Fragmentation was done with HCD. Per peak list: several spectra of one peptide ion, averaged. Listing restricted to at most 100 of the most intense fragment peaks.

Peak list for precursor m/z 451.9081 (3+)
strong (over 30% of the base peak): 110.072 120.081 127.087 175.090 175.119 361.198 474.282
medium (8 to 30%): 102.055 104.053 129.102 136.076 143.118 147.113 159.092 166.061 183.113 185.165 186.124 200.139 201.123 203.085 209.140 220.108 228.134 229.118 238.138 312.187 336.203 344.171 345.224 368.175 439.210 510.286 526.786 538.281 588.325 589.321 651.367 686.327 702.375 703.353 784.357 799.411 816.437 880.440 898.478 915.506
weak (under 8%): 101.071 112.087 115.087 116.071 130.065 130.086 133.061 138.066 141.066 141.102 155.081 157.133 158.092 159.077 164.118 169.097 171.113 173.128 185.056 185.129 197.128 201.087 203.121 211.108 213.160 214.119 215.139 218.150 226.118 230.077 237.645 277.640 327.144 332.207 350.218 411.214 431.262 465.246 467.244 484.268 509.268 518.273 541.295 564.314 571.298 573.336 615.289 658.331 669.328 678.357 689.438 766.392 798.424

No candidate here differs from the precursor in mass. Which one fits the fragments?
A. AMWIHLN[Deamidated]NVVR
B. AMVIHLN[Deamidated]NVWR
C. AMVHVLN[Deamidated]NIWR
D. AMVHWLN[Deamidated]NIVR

Candidate C.

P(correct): 95%
Matched peaks:
- 104.053: imm. M
- 110.072: imm. H
- 112.087: imm. R-17
- 158.092: y1-17
- 159.092: imm. W
- 175.090: a2
- 175.119: y1
- 185.165: int. VL-28
- 200.139: int. NI-28
- 201.123: int. LN[Deamidated]-28
- 203.085: b2
- 211.108: b4-18^2
- 213.160: int. VL
- 220.108: b4^2
- 228.134: int. NI
- 229.118: int. LN[Deamidated]
- 230.077: int. N[Deamidated]N
- 237.645: y3^2
- 336.203: int. VHV
- 344.171: y2-17
- 350.218: int. HVL
- 361.198: y2
- 368.175: int. MVH
- 411.214: a4
- 439.210: b4
- 465.246: int. HVLN[Deamidated]
- 467.244: int. MVHV
- 474.282: y3
- 510.286: a5
- 518.273: y8-17^2
- 526.786: y8^2
- 538.281: b5
- 571.298: y4-17
- 588.325: y4
- 589.321: y4 13C
- 651.367: b6
- 686.327: y5-17
- 703.353: y5
- 766.392: b7
- 799.411: y6-17
- 816.437: y6
- 880.440: b8
- 898.478: y7-17
- 915.506: y7